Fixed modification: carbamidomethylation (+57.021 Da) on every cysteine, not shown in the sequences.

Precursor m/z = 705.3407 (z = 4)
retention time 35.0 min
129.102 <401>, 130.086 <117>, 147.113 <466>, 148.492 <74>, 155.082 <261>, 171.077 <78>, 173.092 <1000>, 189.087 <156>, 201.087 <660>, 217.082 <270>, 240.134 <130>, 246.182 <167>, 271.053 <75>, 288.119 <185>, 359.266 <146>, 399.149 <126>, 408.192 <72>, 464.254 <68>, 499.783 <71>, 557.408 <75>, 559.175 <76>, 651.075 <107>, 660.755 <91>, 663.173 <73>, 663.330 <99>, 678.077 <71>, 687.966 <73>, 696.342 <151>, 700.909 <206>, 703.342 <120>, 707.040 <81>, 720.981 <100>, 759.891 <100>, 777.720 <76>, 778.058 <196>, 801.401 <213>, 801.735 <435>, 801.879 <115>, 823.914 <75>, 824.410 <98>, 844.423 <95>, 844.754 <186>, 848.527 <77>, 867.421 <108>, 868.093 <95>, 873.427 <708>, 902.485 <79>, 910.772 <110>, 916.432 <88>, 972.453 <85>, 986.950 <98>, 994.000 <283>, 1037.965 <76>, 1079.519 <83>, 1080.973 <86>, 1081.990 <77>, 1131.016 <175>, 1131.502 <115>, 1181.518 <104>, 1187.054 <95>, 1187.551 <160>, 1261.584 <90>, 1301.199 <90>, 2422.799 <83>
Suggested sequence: AESEASEKPKDEKKDEDDDDVVLVK 0.99
Modified residues: none; Precursor mass error: -2.4 ppm; Bonds covered: 13 of 24; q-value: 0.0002; From protein: Chromodomain-helicase-DNA-binding protein Mi-2 homolog isoform X1 (LOC113504594, A0A7E5WPT3); Location: 1680-1704; Species: Trichoplusia ni; Observed mass: 2817.334 Da; Order not shown by the fragments: S6-K8, P9-D11, E12-K14, D15-D17
Ions assigned:
147.113	y1
246.182	y2
359.266	y3
557.408	y5
902.485	y8
1261.584	y11
823.914	y14++
994.000	y17++
777.720	y20+++
801.401	y21+++
844.423	y22+++
873.427	y23+++
916.432	y24+++
201.087	b2
288.119	b3
129.102	y1-H2O
130.086	y1-NH3
399.149	b4-H2O
173.092	a2
189.087	internal ES-CO
217.082	internal ES
778.058	y20+++ iso1
801.735	y21+++ iso1
824.410	y14++ iso1
844.754	y22+++ iso1

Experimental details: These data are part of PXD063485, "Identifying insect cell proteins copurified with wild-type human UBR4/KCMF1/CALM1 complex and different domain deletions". Species sampled: Trichoplusia ni. Sample conditions: strain: High Five cells; material: purified recombinant human UBR4/KCMF1/CALM1 complex with copurified insect proteins; extract: HisTrap affinity and size-exclusion purification. Proteins were subjected to digestion with trypsin. The instrument in this experiment was Orbitrap Exploris 480; ions were fragmented by HCD.